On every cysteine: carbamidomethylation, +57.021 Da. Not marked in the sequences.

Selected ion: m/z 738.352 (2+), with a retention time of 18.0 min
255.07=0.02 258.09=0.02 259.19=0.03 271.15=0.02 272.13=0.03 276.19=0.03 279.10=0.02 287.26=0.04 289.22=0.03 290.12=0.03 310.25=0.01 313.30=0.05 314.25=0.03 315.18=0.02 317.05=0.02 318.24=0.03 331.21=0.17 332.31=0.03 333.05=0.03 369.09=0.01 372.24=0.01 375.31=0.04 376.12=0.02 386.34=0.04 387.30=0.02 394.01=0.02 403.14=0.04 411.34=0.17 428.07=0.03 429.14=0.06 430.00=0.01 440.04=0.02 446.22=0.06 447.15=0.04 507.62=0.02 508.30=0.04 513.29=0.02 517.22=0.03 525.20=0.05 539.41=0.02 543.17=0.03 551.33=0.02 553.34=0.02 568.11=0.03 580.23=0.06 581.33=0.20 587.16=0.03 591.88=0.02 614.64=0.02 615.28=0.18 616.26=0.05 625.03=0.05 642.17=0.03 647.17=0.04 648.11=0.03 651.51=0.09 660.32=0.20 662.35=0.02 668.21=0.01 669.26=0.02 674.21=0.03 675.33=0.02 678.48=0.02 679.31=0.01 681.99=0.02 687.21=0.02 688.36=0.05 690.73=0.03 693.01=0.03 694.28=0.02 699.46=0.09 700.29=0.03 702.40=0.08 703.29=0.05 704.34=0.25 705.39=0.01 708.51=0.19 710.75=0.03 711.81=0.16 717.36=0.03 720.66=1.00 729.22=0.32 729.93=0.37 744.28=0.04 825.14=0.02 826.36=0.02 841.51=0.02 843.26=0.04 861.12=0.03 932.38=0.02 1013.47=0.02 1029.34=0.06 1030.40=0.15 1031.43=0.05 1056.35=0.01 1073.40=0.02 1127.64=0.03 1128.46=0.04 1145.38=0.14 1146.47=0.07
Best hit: RFVPDENGDDRR 99%
Modified residues: none
Chemical formula: C60H94N22O22
Share of listed intensity explained: 28%
Cleavages seen: 6 of 11
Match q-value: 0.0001
From protein: Glutamate synthase [NADPH] large chain (gltA, P39812)
Residues: 904-915
Fragment annotation: precursor-H2O++ 729.22 | y11++ 660.32 | b5 615.28 | y2 331.21 | b9 1030.40 | b10 1145.38 | b11++ or y11-H2O++ 651.51 | b10 isotope 1146.47 | y3 446.22 | b5 isotope 616.26 | b9 isotope 1031.43 | b10-NH3 1128.46 | b3 403.14 | y7-H2O 843.26 | a3 375.31 | b6 744.28 | a2 276.19 | y9 1073.40

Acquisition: Species of origin: Bacillus subtilis subsp. subtilis NCIB 3610 = ATCC 6051 = DSM 10. Conditions of this sample: strain: NCIB 3610; material: pellicle biofilm cells; time: 32 h. The protein sample was treated with trypsin for digestion. Peptide fragmentation: HCD. The fragment scans are low resolution (about ±0.5 m/z).